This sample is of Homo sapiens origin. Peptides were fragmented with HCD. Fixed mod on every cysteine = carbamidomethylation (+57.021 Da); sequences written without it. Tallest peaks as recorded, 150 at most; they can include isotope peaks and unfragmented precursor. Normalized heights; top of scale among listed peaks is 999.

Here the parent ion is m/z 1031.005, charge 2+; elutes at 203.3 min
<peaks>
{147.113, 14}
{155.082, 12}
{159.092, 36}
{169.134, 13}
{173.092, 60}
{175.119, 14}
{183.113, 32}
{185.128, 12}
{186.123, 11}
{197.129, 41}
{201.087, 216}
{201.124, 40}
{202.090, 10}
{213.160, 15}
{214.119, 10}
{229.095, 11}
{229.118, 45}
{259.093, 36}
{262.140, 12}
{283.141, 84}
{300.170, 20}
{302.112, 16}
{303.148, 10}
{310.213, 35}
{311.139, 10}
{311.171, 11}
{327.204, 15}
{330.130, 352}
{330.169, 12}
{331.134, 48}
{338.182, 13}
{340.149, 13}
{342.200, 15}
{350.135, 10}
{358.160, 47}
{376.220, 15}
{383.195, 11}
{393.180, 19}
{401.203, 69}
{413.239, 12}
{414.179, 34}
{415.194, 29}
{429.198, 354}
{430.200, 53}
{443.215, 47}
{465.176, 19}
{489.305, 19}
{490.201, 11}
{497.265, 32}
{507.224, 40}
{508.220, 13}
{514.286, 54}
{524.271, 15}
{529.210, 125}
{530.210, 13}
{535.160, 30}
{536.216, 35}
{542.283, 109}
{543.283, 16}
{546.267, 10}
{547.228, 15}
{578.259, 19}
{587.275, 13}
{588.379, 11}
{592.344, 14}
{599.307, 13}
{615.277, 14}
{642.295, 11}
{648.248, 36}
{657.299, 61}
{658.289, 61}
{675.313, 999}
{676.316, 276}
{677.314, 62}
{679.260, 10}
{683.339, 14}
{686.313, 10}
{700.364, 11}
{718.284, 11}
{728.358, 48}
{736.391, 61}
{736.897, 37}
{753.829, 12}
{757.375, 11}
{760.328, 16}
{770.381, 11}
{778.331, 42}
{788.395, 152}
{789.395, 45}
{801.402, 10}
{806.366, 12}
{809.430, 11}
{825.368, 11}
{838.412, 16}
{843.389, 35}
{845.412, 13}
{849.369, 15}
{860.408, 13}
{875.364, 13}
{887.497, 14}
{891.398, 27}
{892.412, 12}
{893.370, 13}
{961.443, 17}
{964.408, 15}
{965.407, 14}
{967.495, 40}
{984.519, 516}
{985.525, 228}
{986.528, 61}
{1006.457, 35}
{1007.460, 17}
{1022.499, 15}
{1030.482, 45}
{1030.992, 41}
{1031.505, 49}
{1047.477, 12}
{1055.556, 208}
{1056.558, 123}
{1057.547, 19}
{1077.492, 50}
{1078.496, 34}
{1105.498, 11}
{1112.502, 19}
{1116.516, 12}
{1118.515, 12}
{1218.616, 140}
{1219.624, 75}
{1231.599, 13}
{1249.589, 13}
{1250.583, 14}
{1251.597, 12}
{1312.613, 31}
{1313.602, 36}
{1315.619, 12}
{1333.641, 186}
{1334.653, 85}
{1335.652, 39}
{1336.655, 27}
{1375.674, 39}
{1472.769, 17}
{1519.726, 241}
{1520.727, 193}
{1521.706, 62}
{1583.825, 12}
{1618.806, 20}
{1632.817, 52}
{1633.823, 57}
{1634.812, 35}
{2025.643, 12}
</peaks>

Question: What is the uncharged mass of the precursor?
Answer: The calculation (m/z − 1.00728) × 2 returns 2059.995 Da.

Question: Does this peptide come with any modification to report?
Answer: Modifications to report: none.

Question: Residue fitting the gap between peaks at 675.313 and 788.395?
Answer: The residue matching the gap of 113.082 is leucine or isoleucine (L/I), residue mass 113.084.

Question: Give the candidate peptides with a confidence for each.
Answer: AEEVIWDYAPVIPANMDK
Posterior probability: 99%

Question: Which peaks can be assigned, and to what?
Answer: 147.113 [y1] | 159.092 [W immonium] | 169.134 [int. PV-CO] | 173.092 [a2] | 197.129 [int. PV] | 201.087 [b2] | 201.124 [int. EV-CO] | 202.090 [b2 M+1] | 213.160 [int. VI] | 229.118 [int. EV] | 259.093 [int. EE] | 262.140 [y2] | 283.141 [int. PAN] | 300.170 [int. IW] | 302.112 [int. WD] | 310.213 [int. PVI] | 330.130 [b3] | 331.134 [b3 M+1] | 340.149 [int. EEV-H2O] | 342.200 [int. EVI] | 350.135 [int. DYA] | 358.160 [int. EEV] | 393.180 [y3] | 401.203 [a4] | 414.179 [int. PANM] | 415.194 [int. IWD] | 429.198 [b4] | 430.200 [b4 M+1] | 465.176 [int. WDY] | 490.201 [y4-NH3] | 507.224 [y4] | 514.286 [a5] | 524.271 [b5-H2O] | 529.210 [int. PANMD] | 530.210 [int. PANMD M+1] | 536.216 [int. WDYA] | 542.283 [b5] | 543.283 [b5 M+1] | 578.259 [y5] | 592.344 [int. PVIPAN] | 657.299 [y6-H2O] | 658.289 [y6-NH3] | 675.313 [y6] | 676.316 [y6 M+1] | 677.314 [y6 M+2] | 700.364 [a6] | 728.358 [b6] | 770.381 [y7-H2O] | 788.395 [y7] | 789.395 [y7 M+1] | 843.389 [b7] | 967.495 [y9-NH3] | 984.519 [y9] | 985.525 [y9 M+1] | 986.528 [y9 M+2] | 1006.457 [b8] | 1007.460 [b8 M+1] | 1022.499 [prec-NH3++] | 1055.556 [y10] | 1056.558 [y10 M+1] | 1077.492 [b9] | 1078.496 [b9 M+1] | 1218.616 [y11] | 1219.624 [y11 M+1] | 1333.641 [y12] | 1334.653 [y12 M+1] | 1335.652 [y12 M+2] | 1336.655 [y12 M+3] | 1519.726 [y13] | 1520.727 [y13 M+1] | 1632.817 [y14] | 1633.823 [y14 M+1]

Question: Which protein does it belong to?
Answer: Coagulation factor V (F5, P12259), residues 356 to 373.